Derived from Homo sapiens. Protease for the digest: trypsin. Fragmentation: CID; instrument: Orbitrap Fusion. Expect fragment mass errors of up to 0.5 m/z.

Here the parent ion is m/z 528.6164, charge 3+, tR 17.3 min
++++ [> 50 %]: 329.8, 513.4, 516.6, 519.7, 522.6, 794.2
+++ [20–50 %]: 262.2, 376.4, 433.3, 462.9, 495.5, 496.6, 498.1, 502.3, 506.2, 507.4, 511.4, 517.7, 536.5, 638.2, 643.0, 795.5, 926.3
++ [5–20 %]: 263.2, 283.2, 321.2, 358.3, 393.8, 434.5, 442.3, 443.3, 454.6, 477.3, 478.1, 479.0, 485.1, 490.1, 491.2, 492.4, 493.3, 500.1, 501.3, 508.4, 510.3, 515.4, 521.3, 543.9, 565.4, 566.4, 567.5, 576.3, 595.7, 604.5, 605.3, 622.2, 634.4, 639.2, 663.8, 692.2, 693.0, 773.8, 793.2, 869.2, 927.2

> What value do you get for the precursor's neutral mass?
1582.827 Da; that is (m/z − 1.00728) times 3.

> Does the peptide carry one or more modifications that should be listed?
Yes. What should be reported: a TMT 6/10/11-plex tag on the N-terminus and a TMT 6/10/11-plex tag on K10.

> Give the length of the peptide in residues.
Residue count: 10.

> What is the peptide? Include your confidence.
[+229.1629]-QHYGGSPDHK[+229.1629] [fairly confident, 95%]

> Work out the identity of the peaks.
{"b3 2+": 329.8, "y1": 376.4, "b2-H2O": 477.3, "b7 2+": 479.0, "y2": 513.4, "precursor-H2O 3+": 522.6, "b8 2+": 536.5}

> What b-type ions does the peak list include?
b3, b7 and b8.

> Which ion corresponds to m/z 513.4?
The peak at m/z 513.4 is the ion y2, which here means the last 2 residues (HK), charge 1+.